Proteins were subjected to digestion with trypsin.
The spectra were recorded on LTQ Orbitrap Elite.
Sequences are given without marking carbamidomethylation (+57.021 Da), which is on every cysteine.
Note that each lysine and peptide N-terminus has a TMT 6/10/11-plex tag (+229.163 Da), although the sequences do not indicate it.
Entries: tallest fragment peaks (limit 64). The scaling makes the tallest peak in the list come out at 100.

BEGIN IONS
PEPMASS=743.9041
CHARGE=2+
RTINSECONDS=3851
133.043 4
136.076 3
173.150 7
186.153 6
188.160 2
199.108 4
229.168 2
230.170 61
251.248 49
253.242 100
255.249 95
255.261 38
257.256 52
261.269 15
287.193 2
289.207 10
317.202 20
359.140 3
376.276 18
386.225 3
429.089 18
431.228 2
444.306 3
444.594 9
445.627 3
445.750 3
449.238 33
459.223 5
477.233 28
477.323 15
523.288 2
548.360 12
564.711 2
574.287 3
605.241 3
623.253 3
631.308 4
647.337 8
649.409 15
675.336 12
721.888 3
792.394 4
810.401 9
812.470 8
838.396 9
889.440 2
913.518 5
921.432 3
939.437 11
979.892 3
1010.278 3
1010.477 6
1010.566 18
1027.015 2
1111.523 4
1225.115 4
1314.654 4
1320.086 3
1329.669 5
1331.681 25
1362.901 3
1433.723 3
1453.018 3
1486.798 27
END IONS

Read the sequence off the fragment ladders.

The precursor ion at m/z 743.9041 carries charge 2+, so its neutral mass is 1485.794 Da.

y ladder, read from the C-terminal end, beginning with water plus a proton (19.018):
y1 376.276: +357.258 = K(+229.16)
y2 477.323: +101.047 = T
y3 548.360: +71.037 = A
y4 649.409: +101.049 = T
y5 812.470: +163.061 = Y
y6 913.518: +101.048 = T
y7 1010.566: +97.048 = P
MH+ - last y ion: 476.23 = perhaps C(+57.02) + S, after taking off the terminal +229.16 (order unknown)

b series (read from the N-terminus; start 1.007, a proton):
b1 317.202: +316.195 = S with the terminal +229.16
b2 477.233: +160.031 = C(+57.02)
b3 574.287: +97.054 = P
b4 675.336: +101.049 = T
b5 838.396: +163.060 = Y
b6 939.437: +101.041 = T
b7 1010.477: +71.040 = A
b8 1111.523: +101.046 = T
From the last b ion to the whole peptide (MH+, less water): 357.27 = K(+229.16)

The matching peptide is SCPTYTATK; 1485.790 Da is its calculated mass.

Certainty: 99%
Peak annotations:
mz,ion
133.043,Imm-C(cam)
136.076,Imm-Y
230.170,tag ion
289.207,a1
317.202,b1
359.140,internal CPT
376.276,y1
449.238,a2
459.223,b2-H2O
477.233,b2
477.323,y2
548.360,y3
574.287,b3
647.337,a4
649.409,y4
675.336,b4
810.401,a5
812.470,y5
838.396,b5
913.518,y6
921.432,b6-H2O
939.437,b6
1010.477,b7
1010.566,y7
1111.523,b8
1486.798,p